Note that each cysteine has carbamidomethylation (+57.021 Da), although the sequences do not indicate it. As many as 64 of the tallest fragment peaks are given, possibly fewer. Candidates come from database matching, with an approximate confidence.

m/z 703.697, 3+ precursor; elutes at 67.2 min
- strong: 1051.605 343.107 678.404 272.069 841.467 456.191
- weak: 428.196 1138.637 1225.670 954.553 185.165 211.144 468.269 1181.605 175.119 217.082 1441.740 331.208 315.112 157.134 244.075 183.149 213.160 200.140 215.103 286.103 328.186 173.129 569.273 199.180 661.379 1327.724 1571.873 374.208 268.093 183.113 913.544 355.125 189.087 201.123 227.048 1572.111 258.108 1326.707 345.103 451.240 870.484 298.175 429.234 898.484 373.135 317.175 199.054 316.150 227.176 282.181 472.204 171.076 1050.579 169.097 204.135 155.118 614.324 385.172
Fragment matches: 175.119: y1 +R, 331.208: y3 +GV, 468.269: y4 +H, 678.404: y6 +PI, 841.467: y7 +Y, 954.553: y8 +L, 1051.605: y9 +P, 1138.637: y10 +S, 1225.670: y11 +S, 1326.707: y12 +T, 1441.740: y13 +D, 272.069: b2 +CQ(-17.03), 343.107: b3 +A, 456.191: b4 +I, 569.273: b5 +I, 451.240: y4-17, 661.379: y6-17, 244.075: a2, 315.112: a3, 428.196: a4, 171.076: internal TS-18, 183.149: internal PL-28, 185.165: internal IV-28, 189.087: internal TS, 199.180: internal II-28, 211.144: internal PL, 213.160: internal IV, 215.103: internal VD, 217.082: internal DT, 227.176: internal II, 298.175: internal SPL, 316.150: internal VDT, 328.186: internal IVD, 374.208: internal PLY, 429.234: internal IVDT
Best hit: CQ(-17.03)AIIVDTSSPLYPIHGVR (more likely than not, 75%)

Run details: Sample species: Schistosoma mansoni. Experimental condition: material: esophageal fragment; time: adult, 45 days after mouse infection. Proteolysis was carried out with trypsin.